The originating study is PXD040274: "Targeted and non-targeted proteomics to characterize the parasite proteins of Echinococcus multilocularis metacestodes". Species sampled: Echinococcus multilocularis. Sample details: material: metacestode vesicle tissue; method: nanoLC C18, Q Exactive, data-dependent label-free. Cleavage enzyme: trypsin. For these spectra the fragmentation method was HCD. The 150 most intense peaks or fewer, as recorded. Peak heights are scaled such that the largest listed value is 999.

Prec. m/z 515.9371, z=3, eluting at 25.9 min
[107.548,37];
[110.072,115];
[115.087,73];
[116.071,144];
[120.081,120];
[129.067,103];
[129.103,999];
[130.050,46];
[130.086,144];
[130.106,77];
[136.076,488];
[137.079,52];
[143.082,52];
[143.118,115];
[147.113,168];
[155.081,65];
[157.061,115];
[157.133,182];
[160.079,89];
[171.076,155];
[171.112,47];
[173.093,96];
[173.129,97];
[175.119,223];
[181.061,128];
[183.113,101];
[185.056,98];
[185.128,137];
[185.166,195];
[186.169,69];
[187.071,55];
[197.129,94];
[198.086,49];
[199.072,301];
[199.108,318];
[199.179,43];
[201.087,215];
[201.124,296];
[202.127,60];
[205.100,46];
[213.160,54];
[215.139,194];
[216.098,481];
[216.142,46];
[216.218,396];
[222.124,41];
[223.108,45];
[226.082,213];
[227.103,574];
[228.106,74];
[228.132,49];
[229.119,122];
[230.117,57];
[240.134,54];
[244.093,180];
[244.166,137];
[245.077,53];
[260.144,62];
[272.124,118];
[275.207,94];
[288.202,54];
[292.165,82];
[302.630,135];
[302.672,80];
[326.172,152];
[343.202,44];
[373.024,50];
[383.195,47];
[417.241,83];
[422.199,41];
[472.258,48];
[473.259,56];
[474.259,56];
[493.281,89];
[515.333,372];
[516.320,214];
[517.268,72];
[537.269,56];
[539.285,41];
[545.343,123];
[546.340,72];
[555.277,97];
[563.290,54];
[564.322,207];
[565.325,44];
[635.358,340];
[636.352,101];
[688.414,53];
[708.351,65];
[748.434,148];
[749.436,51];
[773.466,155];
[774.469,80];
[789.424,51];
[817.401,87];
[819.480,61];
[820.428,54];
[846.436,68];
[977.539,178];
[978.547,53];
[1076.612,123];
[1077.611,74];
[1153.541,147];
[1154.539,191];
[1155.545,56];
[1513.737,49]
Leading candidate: NEPEVGTAIAASMKK
Assignment confidence: 0.99
Formula: C65H112N18O23S; Calculated monoisotopic mass: 1544.7868 Da; Mass error: +1.7 ppm; Matched intensity: 30%; Bond coverage: 10 of 14; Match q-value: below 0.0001; Observed mass: 1544.789 Da
Fragment annotation:
y1-H2O 129.103
y1-NH3 130.086
y1-H2O 13C 130.106
y1 147.113
a2 216.098
b2-H2O 226.082
b2 244.093
y2 275.207
PEV internal 326.172
PEVG internal 383.195
y4 493.281
PEVGTA internal 555.277
y5 564.322
y5 13C 565.325
y6 635.358
y7 748.434
y7 13C 749.436
y8 819.480
y10 977.539
y10 13C 978.547
y11 1076.612
y11 13C 1077.611